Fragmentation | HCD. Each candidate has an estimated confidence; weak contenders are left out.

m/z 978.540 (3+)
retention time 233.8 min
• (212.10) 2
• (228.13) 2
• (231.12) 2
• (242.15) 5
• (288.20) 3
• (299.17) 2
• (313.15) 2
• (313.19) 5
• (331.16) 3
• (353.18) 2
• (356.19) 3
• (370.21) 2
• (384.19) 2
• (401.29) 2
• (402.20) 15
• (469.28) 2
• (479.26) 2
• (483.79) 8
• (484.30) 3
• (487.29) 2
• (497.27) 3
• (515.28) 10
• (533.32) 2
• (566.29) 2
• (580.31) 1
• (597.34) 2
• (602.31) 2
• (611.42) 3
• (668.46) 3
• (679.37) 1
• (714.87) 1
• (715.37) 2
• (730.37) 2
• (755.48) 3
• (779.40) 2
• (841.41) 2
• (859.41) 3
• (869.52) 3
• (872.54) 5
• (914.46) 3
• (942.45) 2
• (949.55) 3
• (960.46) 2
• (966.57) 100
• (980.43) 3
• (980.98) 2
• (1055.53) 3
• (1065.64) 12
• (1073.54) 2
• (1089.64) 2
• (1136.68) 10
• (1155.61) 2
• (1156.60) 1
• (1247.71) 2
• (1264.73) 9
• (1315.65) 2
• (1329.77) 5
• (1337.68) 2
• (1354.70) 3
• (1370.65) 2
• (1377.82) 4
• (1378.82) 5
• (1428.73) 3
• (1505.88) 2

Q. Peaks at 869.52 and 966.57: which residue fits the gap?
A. The difference is 97.05, which corresponds to proline (P), residue mass 97.05.

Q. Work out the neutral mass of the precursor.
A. Evaluating 3 × (m/z − 1.00728) gives 2932.598 Da.

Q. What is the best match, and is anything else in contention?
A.
1. TTQAISQETLQNLQLQAVPNSGPIIIR, 99%

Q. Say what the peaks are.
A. int PN at 212.10, int NL at 228.13, int LQ at 242.15, y2 at 288.20, int QAV at 299.17, b3-18 at 313.15, int QAI at 313.19, b3 at 331.16, int LQN at 356.19, int QLQ at 370.21, b4-18 at 384.19, y3 at 401.29, b4 at 402.20, int LQNL at 469.28, y9^2+ at 483.79, a5 at 487.29, b5-18 at 497.27, b5 at 515.28, y10^2+ at 533.32, int PNSGPI at 566.29, b6 at 602.31, y5 at 611.42, b7 at 730.37, y7 at 755.48, b8-18 at 841.41, b8 at 859.41, y8 at 869.52, b9-18 at 942.45, y9-17 at 949.55, b9 at 960.46, y9 at 966.57, b10-18 at 1055.53, y10 at 1065.64, b10 at 1073.54, y11 at 1136.68, y12-17 at 1247.71, y12 at 1264.73, b12 at 1315.65, y13 at 1377.82, y13 M+1 at 1378.82, b13 at 1428.73, y14 at 1505.88

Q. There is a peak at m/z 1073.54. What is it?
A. The peak at m/z 1073.54 is the ion b10, which here means the first 10 residues (TTQAISQETL), charge 1+.